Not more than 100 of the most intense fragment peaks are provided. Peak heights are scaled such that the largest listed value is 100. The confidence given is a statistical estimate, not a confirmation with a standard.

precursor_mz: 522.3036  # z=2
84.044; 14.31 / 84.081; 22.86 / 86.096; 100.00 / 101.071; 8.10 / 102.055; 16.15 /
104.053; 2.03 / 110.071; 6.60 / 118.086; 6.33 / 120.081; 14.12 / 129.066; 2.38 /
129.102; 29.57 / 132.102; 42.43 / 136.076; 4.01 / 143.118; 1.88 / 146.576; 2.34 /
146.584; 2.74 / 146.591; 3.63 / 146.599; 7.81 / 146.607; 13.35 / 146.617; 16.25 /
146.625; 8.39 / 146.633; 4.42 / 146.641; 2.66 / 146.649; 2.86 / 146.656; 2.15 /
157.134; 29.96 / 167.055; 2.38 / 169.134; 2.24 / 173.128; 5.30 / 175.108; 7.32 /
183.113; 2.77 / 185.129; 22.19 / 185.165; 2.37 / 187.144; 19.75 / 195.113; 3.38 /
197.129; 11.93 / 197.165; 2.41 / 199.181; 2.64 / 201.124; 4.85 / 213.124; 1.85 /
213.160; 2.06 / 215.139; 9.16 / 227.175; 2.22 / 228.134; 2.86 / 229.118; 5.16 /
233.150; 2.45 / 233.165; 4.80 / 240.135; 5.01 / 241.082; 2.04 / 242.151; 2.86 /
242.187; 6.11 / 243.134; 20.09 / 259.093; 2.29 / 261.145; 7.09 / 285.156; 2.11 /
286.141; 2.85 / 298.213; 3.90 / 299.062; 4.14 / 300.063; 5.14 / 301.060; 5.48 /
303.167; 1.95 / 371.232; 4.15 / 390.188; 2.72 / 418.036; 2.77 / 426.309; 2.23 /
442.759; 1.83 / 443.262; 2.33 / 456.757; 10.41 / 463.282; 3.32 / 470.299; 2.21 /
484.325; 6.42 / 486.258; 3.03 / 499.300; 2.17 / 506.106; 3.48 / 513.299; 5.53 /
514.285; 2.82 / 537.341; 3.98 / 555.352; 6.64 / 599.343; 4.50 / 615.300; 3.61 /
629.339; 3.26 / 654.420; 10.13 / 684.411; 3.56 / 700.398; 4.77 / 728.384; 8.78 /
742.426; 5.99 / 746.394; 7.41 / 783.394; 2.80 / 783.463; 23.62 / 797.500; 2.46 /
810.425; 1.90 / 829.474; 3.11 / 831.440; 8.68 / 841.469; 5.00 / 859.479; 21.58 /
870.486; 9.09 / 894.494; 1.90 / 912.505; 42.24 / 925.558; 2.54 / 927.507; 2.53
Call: LALKEVEEI, probability 0.99
Modifications: none; Formula: C47H82N10O16; Precursor error: +1.6 ppm; Intensity explained: 57%; Cleavages seen: 7 of 8; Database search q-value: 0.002; Source protein: Nucleolar protein 56 (NOP56, O00567); Residues: 17-25; Order not shown by the fragments: L1-A2
Explained peaks: [(84.044, "imm E-H2O"), (84.081, "imm K-NH3"), (86.096, "imm L/I"), (102.055, "imm E"), (132.102, "y1"), (157.134, "a2"), (185.129, "b2"), (201.124, "int. EV-CO"), (229.118, "int. EV"), (241.082, "int. EE-H2O"), (242.187, "int. LK"), (243.134, "y2-H2O"), (259.093, "int. EE"), (261.145, "y2"), (298.213, "b3"), (371.232, "int. LKE"), (390.188, "y3"), (426.309, "b4"), (456.757, "b8++"), (470.299, "int. LKEV"), (486.258, "int. KEVE"), (513.299, "parent-H2O++"), (537.341, "b5-H2O"), (555.352, "b5"), (654.420, "b6"), (728.384, "y6-H2O"), (746.394, "y6"), (783.463, "b7"), (841.469, "y7-H2O"), (859.479, "y7"), (894.494, "b8-H2O"), (912.505, "b8")]

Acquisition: The sample derives from Homo sapiens. Sample conditions: run type: fraction series; strain: SK-N-MC expressing HLA-A*02:01; material: cells; health: Ewing sarcoma; treatment: interferon gamma; dose: 100 IU/mL; time: 24 h; extract: HLA class I peptides (bb7.2 immunoprecipitation); fraction: 3. Sample preparation did not include digestion with a protease. How were the spectra acquired? On Orbitrap Fusion, using HCD.